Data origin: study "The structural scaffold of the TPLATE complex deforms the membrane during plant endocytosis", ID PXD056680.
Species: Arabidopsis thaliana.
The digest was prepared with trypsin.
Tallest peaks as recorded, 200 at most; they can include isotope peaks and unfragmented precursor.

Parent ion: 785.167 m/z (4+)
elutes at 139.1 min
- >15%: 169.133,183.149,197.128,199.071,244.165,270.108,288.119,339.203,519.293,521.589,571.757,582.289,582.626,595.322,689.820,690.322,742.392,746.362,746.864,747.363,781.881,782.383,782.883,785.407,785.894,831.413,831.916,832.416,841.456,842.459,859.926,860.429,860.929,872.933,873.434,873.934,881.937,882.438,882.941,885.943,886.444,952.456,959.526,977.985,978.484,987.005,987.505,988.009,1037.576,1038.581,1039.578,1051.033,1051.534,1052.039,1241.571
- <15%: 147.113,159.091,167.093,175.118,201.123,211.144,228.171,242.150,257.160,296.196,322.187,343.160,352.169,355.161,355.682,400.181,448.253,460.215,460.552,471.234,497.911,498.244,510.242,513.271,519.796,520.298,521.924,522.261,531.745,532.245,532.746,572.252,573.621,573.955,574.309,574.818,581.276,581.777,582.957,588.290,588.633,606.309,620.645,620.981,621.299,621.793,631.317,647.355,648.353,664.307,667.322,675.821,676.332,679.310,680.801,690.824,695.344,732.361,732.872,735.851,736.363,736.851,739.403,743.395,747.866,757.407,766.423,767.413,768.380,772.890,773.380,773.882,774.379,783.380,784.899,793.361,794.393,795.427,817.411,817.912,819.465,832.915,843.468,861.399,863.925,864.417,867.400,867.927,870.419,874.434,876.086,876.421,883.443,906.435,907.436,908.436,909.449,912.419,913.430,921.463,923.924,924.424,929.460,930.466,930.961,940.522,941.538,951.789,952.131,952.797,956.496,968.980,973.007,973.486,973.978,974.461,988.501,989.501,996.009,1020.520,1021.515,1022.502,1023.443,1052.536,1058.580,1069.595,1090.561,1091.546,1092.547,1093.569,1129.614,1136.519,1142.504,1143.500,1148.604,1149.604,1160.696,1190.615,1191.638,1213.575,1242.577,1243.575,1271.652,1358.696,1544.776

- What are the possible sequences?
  {"RSEHISSDTEVHLAVTPLQPVVFFGFPK": "99%"}

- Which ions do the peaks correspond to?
  147.113 y1, 169.133 int. PV-CO, 183.149 int. PL-CO, 197.128 int. PV, 201.123 int. IS, 211.144 int. PL, 242.150 int. LQ, 244.165 y2, 296.196 int. PVV, 322.187 int. HLA, 339.203 int. PLQ, 355.682 b6^2, 448.253 y4, 460.215 b12^3, 460.552 b12^3 iso1, 497.911 b13^3, 498.244 b13^3 iso1, 510.242 b4, 519.293 y9^2, 519.796 y9^2 iso1, 520.298 y9^2 iso2, 521.589 b14^3, 521.924 b14^3 iso1, 522.261 b14^3 iso2, 571.757 b10^2, 588.290 b16^3, 595.322 y5, 620.645 b17^3, 620.981 b17^3 iso1, 647.355 int. PVVFFG, 648.353 int. PVVFFG iso1, 689.820 b12^2, 690.322 b12^2 iso1, 690.824 b12^2 iso2, 742.392 y6, 743.395 y6 iso1, 746.362 b13^2, 746.864 b13^2 iso1, 747.363 b13^2 iso2, 747.866 b13^2 iso3, 781.881 b14^2, 782.383 b14^2 iso1, 782.883 b14^2 iso2, 783.380 b14^2 iso3, 831.413 b15^2, 831.916 b15^2 iso1, 832.416 b15^2 iso2, 832.915 b15^2 iso3, 841.456 y7, 842.459 y7 iso1, 843.468 y7 iso2, 872.933 b16-H2O^2, 873.434 b16-H2O^2 iso1, 873.934 b16-H2O^2 iso2, 874.434 b16-H2O^2 iso3, 881.937 b16^2, 882.438 b16^2 iso1, 882.941 b16^2 iso2, 883.443 b16^2 iso3, 912.419 b8, 913.430 b8 iso1, 921.463 b17-H2O^2, 940.522 y8, 987.005 b18^2, 987.505 b18^2 iso1, 988.009 b18^2 iso2, 1037.576 y9, 1038.581 y9 iso1, 1039.578 y9 iso2, 1051.033 b19^2, 1051.534 b19^2 iso1, 1052.039 b19^2 iso2, 1052.536 b19^2 iso3, 1090.561 b20-H2O^2, 1142.504 b10, 1143.500 b10 iso1, 1148.604 y10-NH3, 1149.604 y10-NH3 iso1, 1213.575 a11, 1241.571 b11, 1242.577 b11 iso1, 1243.575 b11 iso2

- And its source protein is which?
  Transducin/WD40 repeat-like superfamily protein (TWD40-1, F4J0P2), residues 105 to 132; it is shared, with other genes numbering 5.

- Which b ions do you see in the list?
  b4, b6, b8, b10, b11, b12, b13, b14, b15, b16, b17, b18 and b19.

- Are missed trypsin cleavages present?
  Missed cleavage count: 1; located after R1.